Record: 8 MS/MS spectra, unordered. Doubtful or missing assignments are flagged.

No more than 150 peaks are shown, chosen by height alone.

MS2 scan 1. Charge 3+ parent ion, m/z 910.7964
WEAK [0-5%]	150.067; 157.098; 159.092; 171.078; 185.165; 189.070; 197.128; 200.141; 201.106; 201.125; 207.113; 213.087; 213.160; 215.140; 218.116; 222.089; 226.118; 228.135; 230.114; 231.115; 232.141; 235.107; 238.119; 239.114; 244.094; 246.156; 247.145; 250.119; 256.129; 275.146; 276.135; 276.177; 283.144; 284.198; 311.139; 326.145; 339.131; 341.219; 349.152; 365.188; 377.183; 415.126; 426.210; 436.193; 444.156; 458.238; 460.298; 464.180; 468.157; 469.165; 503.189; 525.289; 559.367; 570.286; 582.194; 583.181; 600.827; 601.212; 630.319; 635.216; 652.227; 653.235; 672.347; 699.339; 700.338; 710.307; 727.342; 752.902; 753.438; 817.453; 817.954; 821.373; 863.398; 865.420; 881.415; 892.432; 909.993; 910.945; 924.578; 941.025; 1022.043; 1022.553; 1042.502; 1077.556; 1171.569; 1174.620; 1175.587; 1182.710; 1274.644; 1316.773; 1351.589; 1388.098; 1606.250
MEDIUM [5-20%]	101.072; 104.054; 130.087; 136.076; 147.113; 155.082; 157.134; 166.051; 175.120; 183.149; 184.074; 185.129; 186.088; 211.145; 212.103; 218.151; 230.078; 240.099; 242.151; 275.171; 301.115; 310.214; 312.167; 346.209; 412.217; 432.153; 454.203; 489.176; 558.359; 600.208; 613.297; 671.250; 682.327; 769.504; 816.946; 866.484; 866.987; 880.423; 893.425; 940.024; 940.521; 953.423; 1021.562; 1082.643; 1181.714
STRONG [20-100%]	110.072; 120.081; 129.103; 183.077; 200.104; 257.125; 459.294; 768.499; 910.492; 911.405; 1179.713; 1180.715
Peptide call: AQGMDNAYFVGASTHPGTGVPIVLAGAK isolated at M+1
Assignment confidence: 0.95
Modified residues: none | Theoretical neutral mass: 2728.3643 Da | Protein: Phytoene desaturase (al-1, P21334) | Precursor neutral mass: 2729.367 Da (M+1 peak)
Marked peaks: 1179.713 = y13 | 257.125 = b3 | 200.104 = b2 | 768.499 = y8 | 1180.715 = y13+i | 183.077 = b2-NH3 | 120.081 = imm. F | 129.103 = y1-H2O | 110.072 = imm. H | 459.294 = y5 | 346.209 = y4 | 136.076 = imm. Y | 600.208 = b6-NH3 | 147.113 = y1 | 275.171 = y3 | 185.129 = int. LA | 1181.714 = y13+2i | 130.087 = y1-NH3 | 769.504 = y8+i | 940.521 = y20(2+)+i | 412.217 = int. PGTGV | 940.024 = y20(2+) | 866.484 = y19(2+) | 211.145 = int. PI | 218.151 = y2 | 183.149 = int. PI-CO | 816.946 = y18(2+) | 558.359 = y6 | 155.082 = int. PG | 157.134 = int. LA-CO | 101.072 = imm. Q | 240.099 = b3-NH3 | 301.115 = int. DNA | 1082.643 = y12 | 310.214 = int. VPI | 186.088 = int. QG | 242.151 = int. LAG | 866.987 = y19(2+)+i | 1021.562 = y21(2+) | 230.078 = int. DN | 104.054 = imm. M | 432.153 = int. QGMD | 671.250 = b7-NH3 | 283.144 = int. YF-CO | 311.139 = int. YF | 239.114 = b3-H2O | 238.119 = int. PGT-H2O | 189.070 = int. GM | 817.954 = y18(2+)+2i | 464.180 = int. DNAY | 228.135 = int. VGA | 200.141 = y2-H2O | 284.198 = int. VLA | 941.025 = y20(2+)+2i | 213.160 = int. IV | 341.219 = int. VLAG | 601.212 = b6-NH3+i | 817.453 = y18(2+)+i | 185.165 = int. IV-CO | 1182.710 = y13+3i | 256.129 = int. PGT | 201.106 = b2+i | 235.107 = int. AY | 1316.773 = y14 | 503.189 = b5 | 924.578 = y10 | 349.152 = int. NAY | 197.128 = int. VP | 247.145 = int. FV | 326.145 = int. STH | 276.177 = y3+i | 559.367 = y6+i | 201.125 = y2-NH3 | 460.298 = y5+i | 157.098 = int. VG | 207.113 = int. AY-CO

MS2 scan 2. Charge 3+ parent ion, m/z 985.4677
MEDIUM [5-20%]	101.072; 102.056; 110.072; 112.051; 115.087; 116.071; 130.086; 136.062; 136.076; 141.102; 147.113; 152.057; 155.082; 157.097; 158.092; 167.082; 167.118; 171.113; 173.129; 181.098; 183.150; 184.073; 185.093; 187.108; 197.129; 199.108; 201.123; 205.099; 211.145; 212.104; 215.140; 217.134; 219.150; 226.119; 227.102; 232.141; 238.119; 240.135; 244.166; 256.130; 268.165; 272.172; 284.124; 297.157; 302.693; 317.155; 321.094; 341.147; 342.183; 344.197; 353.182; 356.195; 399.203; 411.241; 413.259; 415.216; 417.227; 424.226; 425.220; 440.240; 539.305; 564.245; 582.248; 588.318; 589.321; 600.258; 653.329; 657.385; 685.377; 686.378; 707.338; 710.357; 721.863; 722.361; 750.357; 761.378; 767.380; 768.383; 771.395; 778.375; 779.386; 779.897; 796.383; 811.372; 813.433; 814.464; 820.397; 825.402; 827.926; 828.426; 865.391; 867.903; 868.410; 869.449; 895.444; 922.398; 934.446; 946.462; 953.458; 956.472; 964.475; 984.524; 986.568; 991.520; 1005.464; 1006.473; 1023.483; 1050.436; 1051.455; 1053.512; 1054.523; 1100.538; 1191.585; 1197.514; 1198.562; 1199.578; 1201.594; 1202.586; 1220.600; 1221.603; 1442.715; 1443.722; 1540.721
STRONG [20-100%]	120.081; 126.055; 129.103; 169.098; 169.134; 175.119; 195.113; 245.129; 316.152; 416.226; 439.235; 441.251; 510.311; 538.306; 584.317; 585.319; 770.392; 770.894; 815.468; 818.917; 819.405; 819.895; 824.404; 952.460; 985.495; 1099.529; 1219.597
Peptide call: APSPAPGEGTGTPVPPPFVFGAGGGS[Phospho]PAPSGR isolated at M+1
Assignment confidence: 0.99
Modified residues: phosphorylation on S26 | Theoretical neutral mass: 2952.3807 Da | Protein: Chromatin remodeling complex subunit (arp-8, Q7SBR8) | Precursor neutral mass: 2953.381 Da (M+1 peak)
Marked peaks: 584.317 = y6 | 416.226 = y4 | 770.392 = y17-H3PO4(2+) | 770.894 = y17-H3PO4(2+)+i | 818.917 = y18-H3PO4(2+) | 120.081 = imm. F | 175.119 = y1 | 824.404 = y10-H3PO4 | 245.129 = int. PF | 1099.529 = y13-H3PO4 | 439.235 = int. PPPF | 538.306 = int. PPPFV | 1219.597 = b14 | 585.319 = y6+i | 441.251 = int. PPFV | 195.113 = int. PP | 169.098 = b2 | 169.134 = int. PV-CO | 1005.464 = b12-H2O | 1220.600 = b14+i | 867.903 = y18(2+) | 771.395 = y17-H3PO4(2+)+2i | 868.410 = y18(2+)+i | 185.093 = int. PS | 226.119 = int. APG | 424.226 = b5 | 217.134 = int. PF-CO | 768.383 = y9-H3PO4+i | 344.197 = int. PFV | 1201.594 = b14-H2O | 342.183 = int. PPF | 141.102 = a2 | 767.380 = y9-H3PO4 | 1023.483 = b12 | 167.118 = int. PP-CO | 157.097 = int. PS-CO | 353.182 = b4 | 1100.538 = y13-H3PO4+i | 825.402 = y10-H3PO4+i | 256.130 = b3 | 232.141 = y2 | 1442.715 = y16-H3PO4 | 284.124 = int. PGE | 1050.436 = y12 | 895.444 = y11-H3PO4 | 399.203 = y4-NH3 | 238.119 = b3-H2O | 685.377 = int. PPPFVF | 1197.514 = y13 | 1443.722 = y16-H3PO4+i | 167.082 = int. PS-H2O | 197.129 = int. PV | 710.357 = y8-H3PO4 | 205.099 = int. FG | 417.227 = y4+i | 1006.473 = b12-H2O+i | 539.305 = int. PPPFV+i | 440.240 = int. PPPF+i | 707.338 = b8 | 155.082 = int. PG | 721.863 = y16-H3PO4(2+) | 722.361 = y16-H3PO4(2+)+i | 1540.721 = y16 | 588.318 = int. PPFVF | 341.147 = int. PGEG | 653.329 = y7-H3PO4 | 158.092 = y1-NH3 | 171.113 = int. TP-CO | 686.378 = int. PPPFVF+i | 1221.603 = b14+2i | 102.056 = imm. E | 199.108 = int. TP | 181.098 = int. TP-H2O | 589.321 = int. PPFVF+i

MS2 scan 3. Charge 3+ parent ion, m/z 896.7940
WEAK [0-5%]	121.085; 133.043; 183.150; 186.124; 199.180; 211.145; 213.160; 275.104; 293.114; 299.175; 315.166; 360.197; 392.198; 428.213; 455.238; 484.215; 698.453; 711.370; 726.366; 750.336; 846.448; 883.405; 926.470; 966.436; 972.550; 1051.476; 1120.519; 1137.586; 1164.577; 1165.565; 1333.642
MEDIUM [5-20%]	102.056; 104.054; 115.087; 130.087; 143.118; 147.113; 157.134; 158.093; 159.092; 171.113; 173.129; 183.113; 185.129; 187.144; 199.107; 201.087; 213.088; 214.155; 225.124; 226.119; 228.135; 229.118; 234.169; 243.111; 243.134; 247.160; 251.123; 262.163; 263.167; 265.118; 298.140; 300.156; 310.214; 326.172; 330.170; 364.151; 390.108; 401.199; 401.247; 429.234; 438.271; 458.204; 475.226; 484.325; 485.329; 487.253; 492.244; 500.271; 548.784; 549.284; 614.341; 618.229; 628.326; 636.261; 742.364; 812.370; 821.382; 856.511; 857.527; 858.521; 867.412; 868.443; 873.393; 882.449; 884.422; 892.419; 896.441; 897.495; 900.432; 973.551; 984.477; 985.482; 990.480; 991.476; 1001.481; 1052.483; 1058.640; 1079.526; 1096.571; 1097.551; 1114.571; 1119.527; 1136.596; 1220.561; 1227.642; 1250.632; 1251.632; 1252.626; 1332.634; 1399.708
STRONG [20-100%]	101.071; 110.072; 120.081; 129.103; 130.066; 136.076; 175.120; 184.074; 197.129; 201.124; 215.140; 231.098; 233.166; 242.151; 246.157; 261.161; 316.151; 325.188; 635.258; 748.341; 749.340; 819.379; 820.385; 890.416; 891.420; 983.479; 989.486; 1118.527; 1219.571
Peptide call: VTDLAQNSATILQLTEVAALC[Carbamidomethyl]NDAR isolated at M+1
Assignment confidence: 0.95
Modified residues: carbamidomethylation on C21 | Theoretical neutral mass: 2686.3596 Da | Protein: Calcium-transporting ATPase (nca-1, Q1K909) | Precursor neutral mass: 2687.360 Da (M+1 peak)
Marked peaks: 890.416 = y8 | 819.379 = y7 | 246.157 = y2 | 635.258 = y5 | 748.341 = y6 | 989.486 = y9 | 175.120 = y1 | 242.151 = int. LQ | 215.140 = int. TI | 891.420 = y8+i | 316.151 = b3 | 983.479 = b10-H2O | 201.124 = b2 | 1219.571 = y11 | 101.071 = imm. Q | 820.385 = y7+i | 1118.527 = y10 | 197.129 = int. TI-H2O | 231.098 = int. TE | 749.340 = y6+i | 173.129 = a2 | 984.477 = b10-H2O+i | 1096.571 = b11-H2O | 500.271 = b5 | 475.226 = y4 | 1119.527 = y10+i | 892.419 = y8+2i | 1114.571 = b11 | 213.088 = int. TE-H2O | 143.118 = int. VA-CO | 183.113 = b2-H2O | 1001.481 = b10 | 102.056 = imm. E | 1097.551 = b11-NH3 | 873.393 = y8-NH3 | 298.140 = b3-H2O | 628.326 = b6 | 636.261 = y5+i | 171.113 = int. VA | 429.234 = b4 | 185.129 = int. LA | 158.093 = y1-NH3 | 214.155 = int. LQ-CO | 300.156 = int. DLA | 157.134 = int. LA-CO | 618.229 = y5-NH3 | 742.364 = b7 | 229.118 = int. DL | 243.111 = int. QN | 900.432 = b9 | 390.108 = int. C[Carbamidomethyl]ND | 187.144 = int. TI-CO | 821.382 = y7+2i | 247.160 = y2+i | 1227.642 = b12 | 812.370 = b8-NH3 | 458.204 = y4-NH3 | 985.482 = b10-H2O+2i | 133.043 = imm. C(cam) | 883.405 = b9-NH3 | 428.213 = int. DLAQ

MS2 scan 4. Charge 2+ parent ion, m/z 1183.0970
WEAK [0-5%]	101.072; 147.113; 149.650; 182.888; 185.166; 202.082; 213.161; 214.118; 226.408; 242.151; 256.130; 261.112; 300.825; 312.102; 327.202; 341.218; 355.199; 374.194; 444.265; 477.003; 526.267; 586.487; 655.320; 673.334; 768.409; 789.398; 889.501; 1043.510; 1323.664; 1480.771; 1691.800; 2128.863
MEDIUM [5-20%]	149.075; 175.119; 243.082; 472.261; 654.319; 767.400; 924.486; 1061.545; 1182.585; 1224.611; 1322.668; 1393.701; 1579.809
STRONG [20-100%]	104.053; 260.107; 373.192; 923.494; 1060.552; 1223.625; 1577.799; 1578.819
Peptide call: MQIVNSNPSAVYHGVIQSTYR isolated at M+1
Assignment confidence: 0.98
Modified residues: none | Theoretical neutral mass: 2363.1692 Da | Protein: Mitoferrin-1 (NCU02423, Q7S4D6) | Precursor neutral mass: 2364.179 Da (M+1 peak)
Marked peaks: 260.107 = b2 | 373.192 = b3 | 1577.799 = y14 | 1223.625 = y10 | 923.494 = y8 | 104.053 = imm. M | 1060.552 = y9 | 1322.668 = y11 | 654.319 = y5 | 767.400 = y6 | 1182.585 = p(2+) | 1393.701 = y12 | 243.082 = b2-NH3 | 472.261 = b4 | 175.119 = y1 | 202.082 = int. NS | 526.267 = y4 | 341.218 = int. QIV | 655.320 = int. PSAVYH | 214.118 = int. VN | 261.112 = b2+i | 1043.510 = y9-NH3 | 789.398 = y14(2+) | 1480.771 = y13 | 1323.664 = y11+i | 242.151 = int. QI | 355.199 = int. PSAV | 327.202 = int. IVN | 374.194 = b3+i | 444.265 = a4 | 673.334 = b6 | 768.409 = y6+i | 213.161 = int. IV | 185.166 = int. IV-CO | 101.072 = imm. Q | 256.130 = int. PSA

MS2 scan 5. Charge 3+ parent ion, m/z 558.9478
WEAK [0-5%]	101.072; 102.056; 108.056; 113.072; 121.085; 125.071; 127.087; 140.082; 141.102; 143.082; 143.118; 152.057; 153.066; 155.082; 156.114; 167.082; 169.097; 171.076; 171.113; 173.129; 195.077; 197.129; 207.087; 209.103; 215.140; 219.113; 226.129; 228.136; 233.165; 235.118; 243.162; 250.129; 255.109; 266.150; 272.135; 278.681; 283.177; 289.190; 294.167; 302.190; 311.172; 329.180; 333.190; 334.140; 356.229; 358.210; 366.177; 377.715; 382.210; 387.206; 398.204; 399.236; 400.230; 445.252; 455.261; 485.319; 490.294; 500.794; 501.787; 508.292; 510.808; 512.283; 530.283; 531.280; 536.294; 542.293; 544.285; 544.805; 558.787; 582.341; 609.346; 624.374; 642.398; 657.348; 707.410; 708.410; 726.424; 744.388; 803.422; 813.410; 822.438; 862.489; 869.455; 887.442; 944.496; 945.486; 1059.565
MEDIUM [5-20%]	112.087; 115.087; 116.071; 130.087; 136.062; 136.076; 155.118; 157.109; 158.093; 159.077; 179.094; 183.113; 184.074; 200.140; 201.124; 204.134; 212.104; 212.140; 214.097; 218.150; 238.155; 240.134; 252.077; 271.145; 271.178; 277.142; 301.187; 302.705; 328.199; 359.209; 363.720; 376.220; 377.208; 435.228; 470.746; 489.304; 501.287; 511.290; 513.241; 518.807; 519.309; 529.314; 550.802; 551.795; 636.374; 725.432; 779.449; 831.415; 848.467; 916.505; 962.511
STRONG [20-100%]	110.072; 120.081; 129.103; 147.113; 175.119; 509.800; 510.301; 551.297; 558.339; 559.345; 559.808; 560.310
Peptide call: DRKIS[Phospho]TADAFISAAK isolated at M+1
Assignment confidence: 0.60
Not ruled out: DRKIST[Phospho]ADAFISAAK isolated at M+1 (0.40)
These differ only in where the modification sits.
Protein: nicotinate phosphoribosyltransferase (nic-6, Q7SI03) | Precursor neutral mass: 1673.822 Da (M+1 peak)
Marked peaks (best match): 120.081 = imm. F | 129.103 = y1-H2O | 147.113 = y1 | 130.087 = y1-NH3 | 112.087 = imm. R-NH3 | 376.220 = y4 | 218.150 = y2 | 489.304 = y5 | 201.124 = y2-NH3 | 271.178 = y3-H2O | 470.746 = b9-H3PO4(2+) | 435.228 = b8-H3PO4(2+) | 636.374 = y6 | 200.140 = y2-H2O | 400.230 = b3 | 289.190 = y3 | 822.438 = y8 | 707.410 = y7 | 377.715 = b7-H3PO4(2+) | 582.341 = b5-H3PO4 | 272.135 = b2 | 869.455 = b8-H3PO4 | 544.285 = b10-H3PO4(2+) | 121.085 = imm. F+i | 358.210 = y4-H2O | 255.109 = b2-NH3 | 708.410 = y7+i

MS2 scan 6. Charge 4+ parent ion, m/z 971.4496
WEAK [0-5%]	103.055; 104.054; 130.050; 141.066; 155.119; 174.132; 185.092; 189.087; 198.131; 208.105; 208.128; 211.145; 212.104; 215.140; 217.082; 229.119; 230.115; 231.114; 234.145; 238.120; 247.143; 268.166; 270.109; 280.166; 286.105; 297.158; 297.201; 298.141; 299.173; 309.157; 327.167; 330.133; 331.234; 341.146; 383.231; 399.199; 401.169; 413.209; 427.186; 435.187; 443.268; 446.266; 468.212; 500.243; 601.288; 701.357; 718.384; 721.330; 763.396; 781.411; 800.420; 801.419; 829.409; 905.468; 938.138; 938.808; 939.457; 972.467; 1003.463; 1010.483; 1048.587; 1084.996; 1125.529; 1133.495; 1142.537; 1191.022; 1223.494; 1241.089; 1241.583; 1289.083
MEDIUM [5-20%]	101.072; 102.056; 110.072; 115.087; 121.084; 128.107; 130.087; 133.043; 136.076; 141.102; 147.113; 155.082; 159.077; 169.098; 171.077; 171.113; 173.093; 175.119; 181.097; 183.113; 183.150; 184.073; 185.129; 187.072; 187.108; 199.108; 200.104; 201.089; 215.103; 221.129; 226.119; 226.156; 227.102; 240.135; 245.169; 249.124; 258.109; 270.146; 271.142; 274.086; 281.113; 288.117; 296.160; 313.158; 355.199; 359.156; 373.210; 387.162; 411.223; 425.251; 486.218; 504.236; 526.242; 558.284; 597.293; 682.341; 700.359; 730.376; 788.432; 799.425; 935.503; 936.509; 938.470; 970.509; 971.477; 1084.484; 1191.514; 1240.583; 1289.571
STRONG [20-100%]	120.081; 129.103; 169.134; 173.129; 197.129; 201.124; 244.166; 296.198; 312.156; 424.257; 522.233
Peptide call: VTSSEPVVFTGEAPVDVDATSFFFKDEEEAQPT[Phospho]PK isolated at M+2
Assignment confidence: 0.90
Modified residues: phosphorylation on T33 | Theoretical neutral mass: 3879.7656 Da | Protein: FACT complex subunit ctc-2 (ctc-2, Q8X0X6) | Precursor neutral mass: 3881.769 Da (M+2 peak)
Marked peaks: 120.081 = imm. F | 312.156 = int. PVD | 129.103 = y1-H2O | 173.129 = a2 | 244.166 = y2 | 201.124 = b2 | 424.257 = y4-H3PO4 | 522.233 = y4 | 296.198 = int. PVV | 147.113 = y1 | 102.056 = imm. E | 504.236 = b5 | 226.156 = y2-H2O | 700.359 = b7 | 258.109 = int. GEA | 101.072 = imm. Q | 183.113 = b2-H2O | 799.425 = b8 | 359.156 = int. TGEA | 130.087 = y1-NH3 | 270.146 = b3-H2O | 682.341 = b7-H2O | 121.084 = imm. F+i | 486.218 = b5-H2O | 1191.514 = y20(2+)+i | 411.223 = int. PVDV | 597.293 = int. PVDVDA | 313.158 = int. PVD+i | 245.169 = y2+i | 721.330 = y6 | 298.141 = int. EAP | 781.411 = b8-H2O | 1289.083 = y22(2+) | 435.187 = int. FTGE | 601.288 = b6 | 1125.529 = y10-H3PO4 | 1223.494 = y10 | 701.357 = b7+i | 297.158 = int. AQP | 1133.495 = y19(2+) | 268.166 = int. APV | 174.132 = a2+i | 330.133 = int. DVD | 443.268 = int. PVVF | 297.201 = int. PVV+i | 401.169 = int. SSEP | 1191.022 = y20(2+) | 413.209 = int. SEPV | 1010.483 = y9-H3PO4

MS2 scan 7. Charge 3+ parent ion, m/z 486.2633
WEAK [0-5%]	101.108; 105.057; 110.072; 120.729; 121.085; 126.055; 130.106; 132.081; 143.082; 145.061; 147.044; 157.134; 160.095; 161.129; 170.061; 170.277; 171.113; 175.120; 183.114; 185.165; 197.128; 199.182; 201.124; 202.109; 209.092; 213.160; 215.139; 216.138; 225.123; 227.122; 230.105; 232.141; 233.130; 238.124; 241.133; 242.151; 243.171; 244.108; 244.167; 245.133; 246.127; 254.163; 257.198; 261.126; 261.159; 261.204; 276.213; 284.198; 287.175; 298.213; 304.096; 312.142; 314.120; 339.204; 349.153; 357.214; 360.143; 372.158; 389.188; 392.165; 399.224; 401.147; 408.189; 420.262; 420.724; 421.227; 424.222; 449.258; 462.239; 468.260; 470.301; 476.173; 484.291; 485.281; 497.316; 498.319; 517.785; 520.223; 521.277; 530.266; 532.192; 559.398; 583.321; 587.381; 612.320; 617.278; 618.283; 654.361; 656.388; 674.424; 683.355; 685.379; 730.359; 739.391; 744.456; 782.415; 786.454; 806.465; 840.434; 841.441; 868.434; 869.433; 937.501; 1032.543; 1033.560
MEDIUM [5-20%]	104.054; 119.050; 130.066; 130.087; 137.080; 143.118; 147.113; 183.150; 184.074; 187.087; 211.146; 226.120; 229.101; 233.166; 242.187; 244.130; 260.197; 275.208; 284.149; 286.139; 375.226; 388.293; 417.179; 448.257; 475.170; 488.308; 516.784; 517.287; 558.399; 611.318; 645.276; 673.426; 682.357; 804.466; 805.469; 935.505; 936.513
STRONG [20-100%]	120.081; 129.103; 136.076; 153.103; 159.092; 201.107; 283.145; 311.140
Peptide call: YFLPMMDGILKK isolated at M+1
Assignment confidence: 0.99
Modified residues: none | Theoretical neutral mass: 1454.7666 Da | Protein: Importin beta-2 subunit (NCU03690, Q1K804) | Precursor neutral mass: 1455.768 Da (M+1 peak)
Marked peaks: 136.076 = imm. Y | 129.103 = y1-H2O | 283.145 = a2 | 120.081 = imm. F | 311.140 = b2 | 201.107 = int. PM-CO | 804.466 = y7 | 104.054 = imm. M | 147.113 = y1 | 242.187 = int. LK | 275.208 = y2 | 229.101 = int. PM | 516.784 = y9(2+) | 558.399 = y5 | 935.505 = y8 | 284.149 = a2+i | 517.287 = y9(2+)+i | 388.293 = y3 | 130.087 = y1-NH3 | 673.426 = y6 | 233.166 = int. FL-CO | 286.139 = int. DGI | 805.469 = y7+i | 137.080 = imm. Y+i | 936.513 = y8+i | 475.170 = int. PMMD | 143.118 = int. GI-CO | 645.276 = int. PMMDGI | 211.146 = int. LP | 183.150 = int. LP-CO | 417.179 = int. MDGI | 399.224 = int. DGIL | 304.096 = int. MDG | 121.085 = imm. F+i | 130.106 = y1-H2O+i | 312.142 = b2+i | 521.277 = b4 | 674.424 = y6+i | 257.198 = y2-H2O | 559.398 = y5+i | 806.465 = y7+2i | 424.222 = b3 | 517.785 = y9(2+)+2i | 468.260 = y8(2+) | 360.143 = int. PMM | 532.192 = int. PMMDG | 786.454 = y7-H2O | 261.159 = int. FL | 171.113 = int. GI | 230.105 = int. PM+i | 284.198 = int. GIL | 476.173 = int. PMMD+i | 101.108 = imm. K | 202.109 = int. PM-CO+i | 276.213 = y2+i | 105.057 = imm. M+i

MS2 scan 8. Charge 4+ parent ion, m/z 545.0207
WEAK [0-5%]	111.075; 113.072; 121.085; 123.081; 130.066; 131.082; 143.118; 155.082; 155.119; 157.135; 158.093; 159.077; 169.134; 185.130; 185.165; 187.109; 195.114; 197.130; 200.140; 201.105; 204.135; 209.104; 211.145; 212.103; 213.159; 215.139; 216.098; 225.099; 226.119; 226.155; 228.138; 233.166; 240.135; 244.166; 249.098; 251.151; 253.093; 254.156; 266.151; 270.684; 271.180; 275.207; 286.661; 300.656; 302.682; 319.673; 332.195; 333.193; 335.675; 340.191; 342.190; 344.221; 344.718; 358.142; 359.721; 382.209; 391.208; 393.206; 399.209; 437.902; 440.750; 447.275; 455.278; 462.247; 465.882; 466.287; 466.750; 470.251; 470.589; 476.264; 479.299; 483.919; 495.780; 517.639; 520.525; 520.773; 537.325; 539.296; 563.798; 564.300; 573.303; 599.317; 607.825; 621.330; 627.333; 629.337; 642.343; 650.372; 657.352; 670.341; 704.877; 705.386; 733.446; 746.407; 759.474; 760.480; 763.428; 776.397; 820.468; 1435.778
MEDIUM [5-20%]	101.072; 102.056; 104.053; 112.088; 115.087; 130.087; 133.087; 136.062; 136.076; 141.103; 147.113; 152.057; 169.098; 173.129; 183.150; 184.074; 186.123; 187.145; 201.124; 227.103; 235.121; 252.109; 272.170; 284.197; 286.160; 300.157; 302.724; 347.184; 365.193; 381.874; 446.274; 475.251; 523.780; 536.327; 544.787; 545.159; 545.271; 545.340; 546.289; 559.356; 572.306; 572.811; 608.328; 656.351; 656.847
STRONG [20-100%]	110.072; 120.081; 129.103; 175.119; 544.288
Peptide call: HNIPHAPPAPPS[Phospho]VHERPSR isolated at M+1
Assignment confidence: 0.60
Not ruled out: HNIPHAPPAPPSVHERPS[Phospho]R isolated at M+1 (0.40)
These differ only in where the modification sits.
Protein: Uncharacterized protein (NCU16776, V5IM14) | Precursor neutral mass: 2176.054 Da (M+1 peak)
Marked peaks (best match): 110.072 = imm. H | 175.119 = y1 | 572.306 = y10-H3PO4(2+) | 300.157 = b5(2+) | 656.351 = y12-H3PO4(2+) | 572.811 = y10-H3PO4(2+)+i | 365.193 = b3 | 475.251 = y8-H3PO4(2+) | 656.847 = y12-H3PO4(2+)+i | 252.109 = b2 | 523.780 = y9-H3PO4(2+) | 112.088 = imm. R-NH3 | 102.056 = imm. E | 347.184 = b3-H2O | 608.328 = y11-H3PO4(2+)+i | 335.675 = b6(2+) | 607.825 = y11-H3PO4(2+) | 704.877 = y13-H3PO4(2+) | 111.075 = imm. H+i | 462.247 = b4 | 158.093 = y1-NH3 | 657.352 = y12-H3PO4(2+)+2i | 670.341 = b6 | 642.343 = a6 | 300.656 = b5(2+)+i | 266.151 = int. APP | 391.208 = y6(2+)

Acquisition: Taxon: Neurospora crassa. The study asks how Neurospora crassa changes protein phosphorylation in the first minutes after sensing plant cell wall-related sugars. Sucrose-grown wild-type mycelium was starved briefly, then shifted for 2 min to D-galacturonic acid plus L-rhamnose, D-glucose, D-xylose, cellobiose or glucomannodextrins, or kept for 1 h without carbon, with 4 biological replicates. Global proteome and IMAC-enriched phosphoproteome were measured label-free. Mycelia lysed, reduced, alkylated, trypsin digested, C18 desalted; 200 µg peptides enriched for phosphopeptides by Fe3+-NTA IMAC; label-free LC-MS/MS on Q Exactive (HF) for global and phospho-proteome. Digestion: trypsin.